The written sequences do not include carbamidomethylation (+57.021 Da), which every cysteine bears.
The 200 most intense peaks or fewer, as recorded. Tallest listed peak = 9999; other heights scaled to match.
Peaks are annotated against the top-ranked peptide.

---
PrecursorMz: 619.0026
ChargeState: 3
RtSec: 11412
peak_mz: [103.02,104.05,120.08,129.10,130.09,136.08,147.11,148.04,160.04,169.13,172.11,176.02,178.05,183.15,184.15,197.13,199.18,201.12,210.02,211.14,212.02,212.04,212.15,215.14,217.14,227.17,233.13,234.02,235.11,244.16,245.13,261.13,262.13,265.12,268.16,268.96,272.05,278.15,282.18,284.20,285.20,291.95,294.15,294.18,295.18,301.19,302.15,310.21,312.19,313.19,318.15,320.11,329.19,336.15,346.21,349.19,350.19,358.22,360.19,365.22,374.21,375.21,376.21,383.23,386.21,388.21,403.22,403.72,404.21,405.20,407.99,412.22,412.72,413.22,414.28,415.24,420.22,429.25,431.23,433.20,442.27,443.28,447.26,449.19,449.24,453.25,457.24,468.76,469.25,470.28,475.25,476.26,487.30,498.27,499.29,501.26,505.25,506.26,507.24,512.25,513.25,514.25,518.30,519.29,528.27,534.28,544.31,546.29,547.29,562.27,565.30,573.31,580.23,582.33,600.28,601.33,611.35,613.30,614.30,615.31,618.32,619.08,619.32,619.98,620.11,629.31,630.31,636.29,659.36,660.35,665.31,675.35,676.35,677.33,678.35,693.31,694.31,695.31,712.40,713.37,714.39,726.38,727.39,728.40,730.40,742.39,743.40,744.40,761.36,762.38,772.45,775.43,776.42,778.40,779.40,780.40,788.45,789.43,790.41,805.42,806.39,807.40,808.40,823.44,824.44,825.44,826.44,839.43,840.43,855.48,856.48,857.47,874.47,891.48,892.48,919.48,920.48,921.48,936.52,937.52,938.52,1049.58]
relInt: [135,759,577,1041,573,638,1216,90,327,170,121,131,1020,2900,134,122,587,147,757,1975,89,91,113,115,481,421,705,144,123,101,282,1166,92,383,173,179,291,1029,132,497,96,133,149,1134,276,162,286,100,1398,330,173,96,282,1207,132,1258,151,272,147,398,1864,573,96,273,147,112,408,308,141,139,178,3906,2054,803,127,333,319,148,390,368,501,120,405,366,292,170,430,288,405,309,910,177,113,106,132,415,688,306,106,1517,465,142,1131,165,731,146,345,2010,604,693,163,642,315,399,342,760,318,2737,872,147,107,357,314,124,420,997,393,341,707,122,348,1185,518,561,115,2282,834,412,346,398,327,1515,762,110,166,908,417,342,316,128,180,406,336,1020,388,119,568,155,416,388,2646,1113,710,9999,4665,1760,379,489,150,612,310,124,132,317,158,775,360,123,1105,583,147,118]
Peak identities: 823.44: y7 | 824.44: y7 iso1 | 412.22: y7^2+ | 183.15: int(LP-28) | 613.30: y5 | 806.39: b7 | 693.31: b6 | 412.72: y7^2+ iso1 | 546.29: int(PLTYA) | 211.14: int(LP) | 374.21: b3 | 825.44: y7 iso2 | 512.25: y4 | 726.38: y6 | 312.19: int(PLT) | 349.19: y3 | 147.11: y1 | 336.15: int(TYA) | 261.13: b2 | 294.18: int(PLT-18) | 807.40: b7 iso1 | 936.52: y8 | 129.10: y1-18 | 278.15: y2 | 778.40: a7 | 475.25: int(PLTY) | 742.39: b7-64 | 614.30: y5 iso1 | 694.31: b6 iso1 | 413.22: y7^2+ iso2 | 919.48: b8 | 727.39: y6 iso1 | 104.05: immonium M | 808.40: b7 iso2 | 233.13: a2 | 505.25: b4 | 136.08: immonium Y | 855.48: b8-64 | 199.18: int(LL-28) | 937.52: y8 iso1 | 130.09: y1-17 | 375.21: b3 iso1 | 677.33: int(PLTYAM) | 284.20: int(GLL) | 217.14: int(LM-28) | 513.25: y4 iso1 | 227.17: int(LL) | 743.40: b7-64 iso1 | 695.31: b6 iso2 | 403.22: y7-18^2+ | 779.40: a7 iso1 | 805.42: y7-18 | 265.12: int(TY) | 826.44: y7 iso3 | 920.48: b8 iso1 | 744.40: b7-64 iso2 | 636.29: b5 | 415.24: int(MGLL) | 313.19: int(PLT) iso1 | 856.48: b8-64 iso1 | 449.24: int(LTYA) | 468.76: y8^2+ | 302.15: int(MGL) | 245.13: int(LM) | 295.18: int(PLT-18) iso1 | 358.22: int(LLM) | 476.26: int(PLTY) iso1 | 318.15: int(TYA-18) | 789.43: y14-17^2+ | 350.19: y3 iso1 | 938.52: y8 iso2 | 514.25: y4 iso2 | 184.15: int(LP-28) iso1 | 346.21: a3 | 235.11: int(YA) | 921.48: b8 iso2 | 197.13: b2-64 | 215.14: int(LT) | 212.15: int(LP) iso1 | 310.21: b3-64 | 285.20: int(GLL) iso1 | 320.11: int(MMG) | 262.13: b2 iso1
Best hit: M(ox)LLMMGLLLPLTYAMK (confidence 0.65); MLLM(ox)MGLLLPLTYAMK (confidence 0.30)
From protein: Cytochrome c1, heme protein, mitochondrial (Cyc1, Q9D0M3)
Organism: Mus musculus
Measured neutral mass: 1853.986 Da

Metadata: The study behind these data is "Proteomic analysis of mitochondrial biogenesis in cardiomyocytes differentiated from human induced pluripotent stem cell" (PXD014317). The study's record names Homo sapiens and Mus musculus. Sample conditions: material: heart; time: adult (90 days); extract: mitochondria-enriched protein extract. Proteolysis: trypsin. Data acquired on Q Exactive.